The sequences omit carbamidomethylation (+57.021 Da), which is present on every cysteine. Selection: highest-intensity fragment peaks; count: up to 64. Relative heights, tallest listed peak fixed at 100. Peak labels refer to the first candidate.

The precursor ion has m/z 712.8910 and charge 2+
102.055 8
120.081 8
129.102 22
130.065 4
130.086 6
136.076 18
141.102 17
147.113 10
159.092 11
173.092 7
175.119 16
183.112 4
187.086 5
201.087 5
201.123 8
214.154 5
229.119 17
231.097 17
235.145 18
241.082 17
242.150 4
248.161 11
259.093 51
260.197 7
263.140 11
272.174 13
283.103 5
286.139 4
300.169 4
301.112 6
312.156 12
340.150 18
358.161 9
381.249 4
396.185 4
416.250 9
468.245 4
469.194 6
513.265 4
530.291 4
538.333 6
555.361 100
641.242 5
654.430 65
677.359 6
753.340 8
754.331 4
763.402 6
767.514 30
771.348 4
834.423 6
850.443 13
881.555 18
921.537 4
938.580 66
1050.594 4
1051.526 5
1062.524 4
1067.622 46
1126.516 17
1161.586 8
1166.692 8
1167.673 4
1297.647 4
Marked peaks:
102.055 a1
175.119 y1
201.123 int. EV-CO
229.119 int. EV
231.097 a2
241.082 b2-H2O
259.093 b2
283.103 int. EGN-H2O
286.139 int. VEG
301.112 int. EGN
340.150 b3-H2O
358.161 b3
381.249 int. IVPA
469.194 b4-H2O
538.333 y5-NH3
555.361 y5
641.242 b6-NH3
654.430 y6
753.340 b7-H2O
754.331 b7-NH3
767.514 y7
771.348 b7
881.555 y8
938.580 y9
1050.594 y10-NH3
1067.622 y10
1166.692 y11
Proposed peptide: EEVEGNIVPALVR, probability 0.99
Chemical formula: C62H105N17O21
Calculated monoisotopic mass: 1423.7671 Da
Error: +0.2 ppm
Bond coverage: 8 of 12
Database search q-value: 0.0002

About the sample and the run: This sample is of Verticillium dahliae JR2 origin. The protease used was trypsin. What were the spectra measured on? Q Exactive HF. The software merged each recognised isotope cluster into one peak at charge 1.